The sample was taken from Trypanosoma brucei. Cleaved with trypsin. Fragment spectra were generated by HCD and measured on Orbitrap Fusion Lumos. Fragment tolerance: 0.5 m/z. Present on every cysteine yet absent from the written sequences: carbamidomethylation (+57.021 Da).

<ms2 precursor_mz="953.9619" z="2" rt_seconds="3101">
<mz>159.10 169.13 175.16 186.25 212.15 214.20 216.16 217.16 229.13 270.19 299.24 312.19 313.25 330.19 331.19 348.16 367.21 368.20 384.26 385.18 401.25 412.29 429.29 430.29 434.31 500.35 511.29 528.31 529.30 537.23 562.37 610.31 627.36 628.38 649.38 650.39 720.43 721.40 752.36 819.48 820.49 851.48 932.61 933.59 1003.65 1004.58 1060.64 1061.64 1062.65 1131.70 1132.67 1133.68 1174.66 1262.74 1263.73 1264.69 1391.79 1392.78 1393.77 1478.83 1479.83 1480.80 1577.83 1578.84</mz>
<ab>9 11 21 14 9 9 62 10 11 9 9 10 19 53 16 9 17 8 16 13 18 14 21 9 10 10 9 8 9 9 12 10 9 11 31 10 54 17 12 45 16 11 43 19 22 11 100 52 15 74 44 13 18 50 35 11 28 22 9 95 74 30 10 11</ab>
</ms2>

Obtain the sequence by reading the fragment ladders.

Neutral mass 1905.909 Da (precursor m/z 953.9619, 2+).

y series, C-terminal end first, starting from the mass of water plus a proton (19.018):
y1 175.16: +156.14 = R
y3 434.31: +259.15 = a gap (could be C(+57.02) + V, or K/Q + M, in either order)
y4 562.37: +128.06 = K/Q
y5 649.38: +87.01 = S
y6 720.43: +71.05 = A
y7 819.48: +99.05 = V
y8 932.61: +113.13 = L/I
y9 1003.65: +71.04 = A
y10 1060.64: +56.99 = G
y11 1131.70: +71.06 = A
y12 1262.74: +131.04 = M
y13 1391.79: +129.05 = E
y14 1478.83: +87.04 = S
y15 1577.83: +99.00 = V
Mass difference, last y ion to MH+: 329.09 = an open gap

b ions read from the N-terminal end; the starting point is a proton (1.007):
b2 216.16: +215.15 = a gap (could be K/Q + S, or N + T, in either order)
b3 330.19: +114.03 = N
b4 429.29: +99.10 = V

Reading, N- to C-terminus: [215.15]NVSEMAGALVAS(K/Q)[259.15]R (unresolved stretches are given as masses). Each L may be isoleucine.

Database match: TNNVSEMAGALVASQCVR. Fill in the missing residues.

215.15 Da is TN, whose residues add up to 215.091.
259.15 Da is C(+57.02)V, whose residues add up to 259.099.
The whole peptide comes to 1905.904 Da, against 1905.909 measured.

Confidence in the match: 99%
Assignments: y(10) = 1060.64, y(14) = 1478.83, y(11) = 1131.70, y(14) isotope = 1479.83, b(2) = 216.16, y(6) = 720.43, b(3) = 330.19, y(10) isotope = 1061.64, y(12) = 1262.74, y(7) = 819.48, y(11) isotope = 1132.67, y(8) = 932.61, y(12) isotope = 1263.73, y(5) = 649.38, y(13) = 1391.79, y(9) = 1003.65, y(13) isotope = 1392.78, y(1) = 175.16, b(4) = 429.29, y(8) isotope = 933.59, b(3)-NH3 = 313.25, a(4) = 401.25, y(6) isotope = 721.40, y(7) isotope = 820.49, b(4)-NH3 = 412.29, y(4) = 562.37, y(9) isotope = 1004.58, b(6)-NH3 = 628.38, y(15) isotope = 1578.84, y(15) = 1577.83, y(5) isotope = 650.39, y(3) = 434.31, b(3)-H2O = 312.19, b(6)-H2O = 627.36